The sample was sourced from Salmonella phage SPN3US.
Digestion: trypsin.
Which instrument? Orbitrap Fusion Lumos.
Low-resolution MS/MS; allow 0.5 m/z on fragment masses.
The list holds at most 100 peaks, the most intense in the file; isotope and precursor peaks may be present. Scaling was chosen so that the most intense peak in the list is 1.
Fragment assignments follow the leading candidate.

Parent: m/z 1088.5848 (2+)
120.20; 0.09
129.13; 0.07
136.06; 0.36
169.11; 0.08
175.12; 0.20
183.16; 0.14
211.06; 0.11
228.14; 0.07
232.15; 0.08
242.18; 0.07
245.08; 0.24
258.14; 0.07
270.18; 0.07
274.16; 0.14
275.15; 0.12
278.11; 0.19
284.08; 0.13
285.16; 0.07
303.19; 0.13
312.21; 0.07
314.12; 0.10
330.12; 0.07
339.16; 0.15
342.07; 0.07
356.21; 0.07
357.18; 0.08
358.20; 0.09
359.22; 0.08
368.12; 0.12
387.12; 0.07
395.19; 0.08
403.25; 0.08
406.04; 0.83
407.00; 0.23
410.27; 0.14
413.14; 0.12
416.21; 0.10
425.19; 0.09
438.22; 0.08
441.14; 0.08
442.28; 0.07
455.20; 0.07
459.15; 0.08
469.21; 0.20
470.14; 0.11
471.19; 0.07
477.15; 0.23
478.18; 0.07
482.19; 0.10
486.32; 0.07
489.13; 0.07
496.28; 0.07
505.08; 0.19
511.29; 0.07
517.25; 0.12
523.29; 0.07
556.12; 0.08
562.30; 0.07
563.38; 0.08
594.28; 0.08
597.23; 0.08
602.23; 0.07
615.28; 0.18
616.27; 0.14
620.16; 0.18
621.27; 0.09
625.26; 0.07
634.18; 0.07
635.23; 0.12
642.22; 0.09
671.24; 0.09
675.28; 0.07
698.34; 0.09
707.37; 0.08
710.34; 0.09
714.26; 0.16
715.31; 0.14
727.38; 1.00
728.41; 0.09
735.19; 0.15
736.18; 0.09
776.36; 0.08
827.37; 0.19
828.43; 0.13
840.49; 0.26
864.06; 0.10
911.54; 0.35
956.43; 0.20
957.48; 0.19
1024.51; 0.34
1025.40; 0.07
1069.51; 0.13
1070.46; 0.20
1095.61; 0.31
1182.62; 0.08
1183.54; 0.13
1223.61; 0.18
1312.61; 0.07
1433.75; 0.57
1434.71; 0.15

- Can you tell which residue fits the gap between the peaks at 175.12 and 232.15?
  They sit 57.03 apart, and that matches glycine (G) (residue mass 57.02).

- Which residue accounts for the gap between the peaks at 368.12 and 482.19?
  The gap is 114.07, which matches asparagine (N), residue mass 114.04.

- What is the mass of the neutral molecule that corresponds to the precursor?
  2175.155 Da, i.e. (m/z − 1.00728) × 2.

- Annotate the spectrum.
  120.20 = immonium F | 136.06 = immonium Y | 175.12 = y1 | 232.15 = y2 | 303.19 = y3 | 368.12 = b3 | 416.21 = y4 | 482.19 = b4 | 517.25 = y5 | 625.26 = b5-NH3 | 642.22 = b5 | 710.34 = y7-NH3 | 727.38 = y7 | 728.41 = y7 13C | 840.49 = y8 | 911.54 = y9 | 1024.51 = y10 | 1025.40 = y10 13C | 1095.61 = y11 | 1223.61 = y12 | 1433.75 = y14 | 1434.71 = y14 13C

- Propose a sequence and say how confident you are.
  GFYNC(cam)TPIQALALPLTLAGR - very strong, 99%

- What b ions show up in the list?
  b3, b4 and b5.